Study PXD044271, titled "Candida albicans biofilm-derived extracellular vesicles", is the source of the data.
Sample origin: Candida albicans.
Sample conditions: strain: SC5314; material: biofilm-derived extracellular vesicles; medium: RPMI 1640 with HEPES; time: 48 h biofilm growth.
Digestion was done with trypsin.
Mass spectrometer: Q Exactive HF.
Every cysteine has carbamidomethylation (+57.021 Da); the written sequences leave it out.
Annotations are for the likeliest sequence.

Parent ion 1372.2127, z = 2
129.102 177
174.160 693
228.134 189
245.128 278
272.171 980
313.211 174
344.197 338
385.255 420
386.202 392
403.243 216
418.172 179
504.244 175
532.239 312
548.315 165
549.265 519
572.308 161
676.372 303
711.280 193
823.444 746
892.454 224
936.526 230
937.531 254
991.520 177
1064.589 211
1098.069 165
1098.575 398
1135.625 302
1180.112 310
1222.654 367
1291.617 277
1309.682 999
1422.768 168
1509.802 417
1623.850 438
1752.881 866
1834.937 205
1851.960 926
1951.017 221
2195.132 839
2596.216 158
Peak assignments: 272.171: y2 +PR | 385.255: y3 +L | 548.315: y4 +Y | 676.372: y5 +Q | 823.444: y6 +F | 936.526: y7 +I | 1064.589: y8 +Q | 1135.625: y9 +A | 1222.654: y10 +S | 1309.682: y11 +S | 1422.768: y12 +I | 1509.802: y13 +S | 1623.850: y14 +N | 1752.881: y15 +E | 1851.960: y16 +V | 1951.017: y17 +V | 2195.132: y19 +PF | 1098.069: y19++ | 386.202: b4 | 549.265: b5 +Y | 892.454: b8 +PFV | 991.520: b9 +V | 1834.937: y16-NH3 | 532.239: b5-NH3 | 228.134: int(LN) | 245.128: int(PF) | 344.197: int(PFV) | 572.308: int(PFVVE) | 937.531: y7 iso1 | 1098.575: y19++ iso1
Candidate peptides:
1) SALNYPFVVENSISSAQIFQYLPR (99%)
Mods: none; Elemental formula: C127H191N31O37; Calculated monoisotopic mass: 2742.4017 Da; Precursor error: +3.3 ppm; Share of listed intensity explained: 83%; Backbone bonds with an ion: 18 of 23; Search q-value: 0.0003; Source protein: Msb2p (MSB2, A0A1D8PGF8); Observed mass: 2742.411 Da; Order not fixed by the main ion series: S1-N4, P6-F7, P23-R24